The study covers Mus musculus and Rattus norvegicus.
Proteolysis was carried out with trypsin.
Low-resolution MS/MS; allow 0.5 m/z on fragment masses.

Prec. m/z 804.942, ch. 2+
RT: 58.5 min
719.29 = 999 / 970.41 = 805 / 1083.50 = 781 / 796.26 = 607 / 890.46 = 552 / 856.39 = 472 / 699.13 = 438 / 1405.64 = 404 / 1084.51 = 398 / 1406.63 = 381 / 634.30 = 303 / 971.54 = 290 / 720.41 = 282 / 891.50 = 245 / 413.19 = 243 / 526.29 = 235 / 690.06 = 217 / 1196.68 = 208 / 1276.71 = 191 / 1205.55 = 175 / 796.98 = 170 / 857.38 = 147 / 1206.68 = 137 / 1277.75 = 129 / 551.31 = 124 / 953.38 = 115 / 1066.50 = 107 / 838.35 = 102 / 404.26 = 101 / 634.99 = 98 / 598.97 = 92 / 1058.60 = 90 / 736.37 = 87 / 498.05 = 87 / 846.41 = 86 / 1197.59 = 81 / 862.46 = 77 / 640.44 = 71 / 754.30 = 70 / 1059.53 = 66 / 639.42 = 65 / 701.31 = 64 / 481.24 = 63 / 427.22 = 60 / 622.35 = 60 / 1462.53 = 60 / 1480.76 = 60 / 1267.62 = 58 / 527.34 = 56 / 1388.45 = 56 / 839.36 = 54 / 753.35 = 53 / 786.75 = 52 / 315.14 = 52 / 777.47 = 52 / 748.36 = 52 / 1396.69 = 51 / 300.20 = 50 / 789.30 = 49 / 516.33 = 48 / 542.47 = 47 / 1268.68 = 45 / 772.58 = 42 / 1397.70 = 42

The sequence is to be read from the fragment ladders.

The precursor m/z of 804.942 at charge 2+ translates to a neutral mass of 1607.869 Da.

y ladder from the C-terminus, baseline water + proton = 19.018:
y? 404.26: +385.24 = an unresolved gap
y? 551.31: +147.05 = F
y? 622.35: +71.04 = A
y? 719.29: +96.94 = P
y? 856.39: +137.10 = H
y? 970.41: +114.02 = N
y? 1083.50: +113.09 = L/I
y? 1196.68: +113.18 = L/I
y? 1267.62: +70.94 = A
y? 1396.69: +129.07 = E
From the last y ion to the intact peptide (MH+): 212.19 = a gap that fits D + P, or L/I + V (order open)

b ions: N-terminus first, starting mass one proton (1.007):
b? 413.19: +412.18 = an unresolved gap
b? 526.29: +113.10 = L/I
b? 639.42: +113.13 = L/I
b? 753.35: +113.93 = N
b? 890.46: +137.11 = H
b? 1058.60: +168.14 = a gap that fits A + P (order open)
b? 1205.55: +146.95 = F
b? 1276.71: +71.16 = A
b? 1405.64: +128.93 = E
Interval from the last b ion to the full peptide (MH+ less H2O): 185.23 = a gap that fits A + N, or G + K/Q (order open)

So far the sequence reads [212.19]EALLNHPAFAE[185.23], with masses in place of the unread parts. Read L as L or I.

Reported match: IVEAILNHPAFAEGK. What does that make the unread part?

212.19 = IV (calculated 212.152)
185.23 = GK (calculated 185.116)
Total: 1607.867 Da calculated, 1607.869 Da from the precursor.

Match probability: 99%
Peak annotations:
y3-H2O: 315.14
y4: 404.26
b4: 413.19
b5: 526.29
b5 iso1: 527.34
y10(2+): 542.47
y5: 551.31
y11(2+): 598.97
y6: 622.35
y12(2+): 634.30
b6: 639.42
y13(2+): 699.13
y7-H2O: 701.31
y7: 719.29
y7 iso1: 720.41
b7-NH3: 736.37
y14(2+): 748.36
b7: 753.35
parent-H2O(2+): 796.26
y8-H2O: 838.35
y8: 856.39
y8 iso1: 857.38
a8: 862.46
b8: 890.46
b8 iso1: 891.50
y9-NH3: 953.38
y9: 970.41
y9 iso1: 971.54
b10: 1058.60
b10 iso1: 1059.53
y10-NH3: 1066.50
y10: 1083.50
y10 iso1: 1084.51
y11: 1196.68
y11 iso1: 1197.59
b11: 1205.55
b11 iso1: 1206.68
y12: 1267.62
y12 iso1: 1268.68
b12: 1276.71
b12 iso1: 1277.75
y13: 1396.69
y13 iso1: 1397.70
b13: 1405.64
b13 iso1: 1406.63